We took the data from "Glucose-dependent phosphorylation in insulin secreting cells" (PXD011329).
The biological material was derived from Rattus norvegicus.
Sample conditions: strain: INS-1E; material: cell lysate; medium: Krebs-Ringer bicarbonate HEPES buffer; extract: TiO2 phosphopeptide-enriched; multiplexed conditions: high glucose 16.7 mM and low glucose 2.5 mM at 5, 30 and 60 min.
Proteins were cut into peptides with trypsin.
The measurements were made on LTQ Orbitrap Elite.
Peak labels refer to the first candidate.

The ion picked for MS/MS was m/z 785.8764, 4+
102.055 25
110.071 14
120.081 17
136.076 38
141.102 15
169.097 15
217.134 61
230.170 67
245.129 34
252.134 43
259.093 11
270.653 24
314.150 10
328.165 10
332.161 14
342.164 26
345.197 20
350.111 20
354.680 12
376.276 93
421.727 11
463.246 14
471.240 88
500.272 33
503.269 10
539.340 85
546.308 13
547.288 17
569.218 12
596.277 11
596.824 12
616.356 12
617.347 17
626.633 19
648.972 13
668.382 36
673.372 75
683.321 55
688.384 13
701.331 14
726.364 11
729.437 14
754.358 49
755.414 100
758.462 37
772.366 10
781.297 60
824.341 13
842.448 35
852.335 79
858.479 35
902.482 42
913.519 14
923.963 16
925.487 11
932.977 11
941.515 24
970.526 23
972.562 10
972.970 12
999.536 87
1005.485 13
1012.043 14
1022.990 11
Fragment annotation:
  376.276 y1 +K[+229.1629]
  539.340 y2 +Y
  668.382 y3 +E
  755.414 y4 +S
  902.482 y5 +F
  999.536 y6 +P
  500.272 y6++
  970.526 y12++
  345.197 b1 +[+229.1629]-D
  569.218 b3 +GS[+79.9663]
  781.297 b5 +PD
  852.335 b6 +A
  1012.043 y13-H3PO4++
  471.240 b3-H3PO4
  683.321 b5-H3PO4
  754.358 b6-H3PO4
  824.341 a6
  141.102 int(AP-CO)
  169.097 int(AP)
  217.134 int(PF-CO)
  245.129 int(PF)
  259.093 int(EE)
  314.150 int(PFS-H2O)
  332.161 int(PFS)
  350.111 int(PAT[+79.9663])
  842.448 int(PEK[+229.1629]EE)
  941.515 int(PEK[+229.1629]EEV)
  102.055 imm E
  120.081 imm F
  136.076 imm Y
  230.170 intact tag
Putative peptide: [+229.1629]-DGS[+79.9663]PDAPAT[+79.9663]PEK[+229.1629]EEVPFSEYK[+229.1629], 99%
Formula: C125[13C]12H211N26[15N]3O50P2
Monoisotopic mass: 3139.4648 Da
Precursor error: +3.7 ppm
Share of listed intensity explained: 69%
Protein match: Microtubule-associated protein 2 (Map2, P15146)
Position in protein: 1351-1371
Protein's organism: Rattus norvegicus
Precursor neutral mass: 3139.476 Da
Order taken from the database: G2-S3, P4-D5, P7-T9, P10-V15